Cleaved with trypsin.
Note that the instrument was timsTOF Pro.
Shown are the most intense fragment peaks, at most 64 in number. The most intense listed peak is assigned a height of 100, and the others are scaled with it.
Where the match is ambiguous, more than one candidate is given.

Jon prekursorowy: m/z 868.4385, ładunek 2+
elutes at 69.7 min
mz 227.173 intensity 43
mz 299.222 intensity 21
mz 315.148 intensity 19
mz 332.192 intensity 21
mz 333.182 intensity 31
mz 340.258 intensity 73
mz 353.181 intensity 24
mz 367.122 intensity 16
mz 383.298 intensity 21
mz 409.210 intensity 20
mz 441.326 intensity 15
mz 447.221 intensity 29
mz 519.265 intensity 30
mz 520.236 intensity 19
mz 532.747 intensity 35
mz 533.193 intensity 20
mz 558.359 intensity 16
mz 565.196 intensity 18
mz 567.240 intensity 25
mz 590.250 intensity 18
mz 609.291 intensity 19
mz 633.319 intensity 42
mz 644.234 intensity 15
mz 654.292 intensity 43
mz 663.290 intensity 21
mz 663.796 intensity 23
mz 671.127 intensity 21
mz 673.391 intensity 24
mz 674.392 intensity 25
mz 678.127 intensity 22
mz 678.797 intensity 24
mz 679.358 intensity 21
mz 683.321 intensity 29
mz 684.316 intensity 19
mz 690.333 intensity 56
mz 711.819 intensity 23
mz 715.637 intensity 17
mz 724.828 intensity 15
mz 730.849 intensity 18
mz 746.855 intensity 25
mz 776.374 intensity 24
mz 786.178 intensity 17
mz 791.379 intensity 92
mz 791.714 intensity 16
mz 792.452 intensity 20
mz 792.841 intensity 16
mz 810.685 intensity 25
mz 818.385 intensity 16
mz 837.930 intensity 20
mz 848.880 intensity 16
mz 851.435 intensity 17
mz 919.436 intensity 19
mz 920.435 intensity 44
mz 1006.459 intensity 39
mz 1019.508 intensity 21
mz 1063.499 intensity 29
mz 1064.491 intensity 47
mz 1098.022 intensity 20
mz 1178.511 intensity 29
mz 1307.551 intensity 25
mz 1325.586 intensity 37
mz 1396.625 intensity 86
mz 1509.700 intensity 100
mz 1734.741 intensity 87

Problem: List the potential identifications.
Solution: IIIAFDGSQTGNWTGR (confident, 99%)

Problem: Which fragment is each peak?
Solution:
* 227.17 = b2
* 333.18 = y3
* 340.26 = b3
* 447.22 = IAFD internal
* 519.27 = y4
* 558.36 = b5
* 633.32 = y5
* 654.29 = y12-H2O++
* 663.29 = y12++
* 663.80 = y12++ 13C
* 673.39 = b6
* 690.33 = y6
* 746.86 = y14-NH3++
* 791.38 = y7
* 919.44 = y8
* 1006.46 = y9
* 1063.50 = y10
* 1178.51 = y11
* 1307.55 = y12-H2O
* 1325.59 = y12
* 1396.63 = y13
* 1509.70 = y14

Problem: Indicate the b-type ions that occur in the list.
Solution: b2, b3, b5 and b6.

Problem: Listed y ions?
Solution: y3, y4, y5, y6, y7, y8, y9, y10, y11, y12, y13 and y14.

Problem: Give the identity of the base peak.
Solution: For m/z 1509.700, the assignment is y14: the last 14 residues (IAFDGSQTGNWTGR), charge 1+.